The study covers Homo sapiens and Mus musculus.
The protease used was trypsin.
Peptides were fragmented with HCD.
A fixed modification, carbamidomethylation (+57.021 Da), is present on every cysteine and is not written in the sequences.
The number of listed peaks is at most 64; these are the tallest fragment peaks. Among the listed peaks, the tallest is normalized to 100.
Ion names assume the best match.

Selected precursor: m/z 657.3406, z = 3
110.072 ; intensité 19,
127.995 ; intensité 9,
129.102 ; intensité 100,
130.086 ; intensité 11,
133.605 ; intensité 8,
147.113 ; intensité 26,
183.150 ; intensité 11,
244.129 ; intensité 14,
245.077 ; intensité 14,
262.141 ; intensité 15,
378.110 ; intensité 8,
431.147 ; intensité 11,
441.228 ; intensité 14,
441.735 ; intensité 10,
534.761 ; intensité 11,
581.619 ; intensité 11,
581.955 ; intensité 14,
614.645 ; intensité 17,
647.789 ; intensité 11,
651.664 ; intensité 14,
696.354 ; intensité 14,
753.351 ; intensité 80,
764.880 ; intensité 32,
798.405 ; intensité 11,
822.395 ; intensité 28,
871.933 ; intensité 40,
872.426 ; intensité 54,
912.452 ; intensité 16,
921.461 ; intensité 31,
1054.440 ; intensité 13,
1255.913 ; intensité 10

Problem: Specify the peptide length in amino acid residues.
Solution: Its length is 17 residues.

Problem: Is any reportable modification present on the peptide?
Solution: Negative.

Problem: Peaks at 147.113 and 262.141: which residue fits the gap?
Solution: The peaks are 115.028 apart, matching aspartate (D) with residue mass 115.027.

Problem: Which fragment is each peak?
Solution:
| m/z | ion |
|---|---|
| 147.113 | y1 |
| 262.141 | y2 |
| 696.354 | y12(2+) |
| 764.880 | y13(2+) |
| 822.395 | y14(2+) |
| 871.933 | y15(2+) |
| 581.619 | y15(3+) |
| 921.461 | y16(2+) |
| 614.645 | y16(3+) |
| 798.405 | b14(2+) |
| 912.452 | b16(2+) |
| 129.102 | y1-H2O |
| 130.086 | y1-NH3 |
| 244.129 | y2-H2O |
| 651.664 | p-NH3(3+) |
| 110.072 | H immonium |
| 581.955 | y15(3+) 13C |

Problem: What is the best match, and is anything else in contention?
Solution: KVVDHYENPRNVGSLDK [0.99]